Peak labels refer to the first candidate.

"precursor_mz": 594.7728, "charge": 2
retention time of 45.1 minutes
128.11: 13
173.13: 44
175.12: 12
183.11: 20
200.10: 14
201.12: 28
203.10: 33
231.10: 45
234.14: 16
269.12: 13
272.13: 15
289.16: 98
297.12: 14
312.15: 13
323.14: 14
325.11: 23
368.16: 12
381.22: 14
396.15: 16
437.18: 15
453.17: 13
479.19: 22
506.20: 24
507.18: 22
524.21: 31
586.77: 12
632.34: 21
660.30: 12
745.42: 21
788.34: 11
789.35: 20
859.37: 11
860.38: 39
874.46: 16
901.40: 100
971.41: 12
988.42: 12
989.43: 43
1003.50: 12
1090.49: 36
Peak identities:
173.13,a2
183.11,b2-H2O
201.12,b2
234.14,y2
312.15,b3-H2O
381.22,y3
788.34,y6
859.37,y7
971.41,y8-NH3
988.42,y8
Call: VTEAEDYFSK
How sure: 99%
Alternative assignments: none close
Modified residues: none | Chemical formula: C53H77N11O20 | Explained intensity: 19% | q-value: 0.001 | Protein: Sterol 14-demethylase (CYP51G1, Q9SAA9) | Protein positions: 154-163 | Taxon: Arabidopsis thaliana | Precursor neutral mass: 1187.531 Da | Termini: one end was not made by the enzyme | Order not fixed by the main ion series: V1-T2, E5-Y7, S9-K10

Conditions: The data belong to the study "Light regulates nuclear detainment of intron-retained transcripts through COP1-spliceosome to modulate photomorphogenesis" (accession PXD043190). Origin (species): Arabidopsis thaliana. Sample details: genotype: DCS2 overexpression (YFP tag); treatment: immunoprecipitation bait DCS2 (YFP tag). Peptides were produced with trypsin as the protease. Instrument and fragmentation method: Orbitrap Fusion, HCD.